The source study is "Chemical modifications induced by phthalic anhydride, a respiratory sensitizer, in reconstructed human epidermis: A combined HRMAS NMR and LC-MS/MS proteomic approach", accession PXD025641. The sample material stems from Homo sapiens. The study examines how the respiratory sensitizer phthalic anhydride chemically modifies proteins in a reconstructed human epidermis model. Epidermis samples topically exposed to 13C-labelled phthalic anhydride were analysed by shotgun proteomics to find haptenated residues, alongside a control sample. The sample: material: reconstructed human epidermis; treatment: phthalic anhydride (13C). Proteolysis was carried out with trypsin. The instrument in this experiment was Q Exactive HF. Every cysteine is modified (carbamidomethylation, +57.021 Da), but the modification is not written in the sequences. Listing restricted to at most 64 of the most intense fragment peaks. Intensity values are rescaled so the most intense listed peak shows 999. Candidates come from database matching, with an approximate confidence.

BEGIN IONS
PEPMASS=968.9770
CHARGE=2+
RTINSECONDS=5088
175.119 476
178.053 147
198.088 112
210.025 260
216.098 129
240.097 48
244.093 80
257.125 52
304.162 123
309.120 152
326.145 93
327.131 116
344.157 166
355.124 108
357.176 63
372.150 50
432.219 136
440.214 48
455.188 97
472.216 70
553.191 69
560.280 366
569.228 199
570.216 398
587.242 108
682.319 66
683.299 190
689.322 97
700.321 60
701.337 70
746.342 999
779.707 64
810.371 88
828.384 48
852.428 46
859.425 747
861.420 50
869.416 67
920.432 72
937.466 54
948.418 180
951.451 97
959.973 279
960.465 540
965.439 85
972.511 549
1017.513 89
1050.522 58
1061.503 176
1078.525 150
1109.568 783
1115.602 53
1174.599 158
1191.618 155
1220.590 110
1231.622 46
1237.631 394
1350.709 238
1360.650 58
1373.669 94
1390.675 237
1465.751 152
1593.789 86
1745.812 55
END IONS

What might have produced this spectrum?
  QSQQDLQHLLGEQQER: 99%

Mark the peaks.
175.12: y1, 304.16: y2, 432.22: y3, 560.28: y4, 689.32: y5, 746.34: y6, 859.43: y7, 972.51: y8, 1109.57: y9, 1237.63: y10, 1350.71: y11, 1465.75: y12, 1593.79: y13, 216.10: b2, 344.16: b3, 472.22: b4, 587.24: b5, 700.32: b6, 828.38: b7, 965.44: b8, 1078.53: b9, 1191.62: b10, 1220.59: y10-NH3, 852.43: y14-H2O²⁺, 198.09: b2-H2O, 326.15: b3-H2O, 327.13: b3-NH3, 455.19: b4-NH3, 569.23: b5-H2O, 570.22: b5-NH3, 682.32: b6-H2O, 683.30: b6-NH3, 810.37: b7-H2O, 948.42: b8-NH3, 1061.50: b9-NH3, 1360.65: b12-NH3, 1745.81: b15-NH3, 959.97: p-H2O²⁺, 960.47: p-NH3²⁺, 244.09: int(QD), 257.13: int(QQ), 357.18: int(QDL), 372.15: int(QQD)

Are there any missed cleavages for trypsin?
Count: 0.

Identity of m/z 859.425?
The peak at m/z 859.425 comes from y7, that is, the last 7 residues (LGEQQER), charge 1+.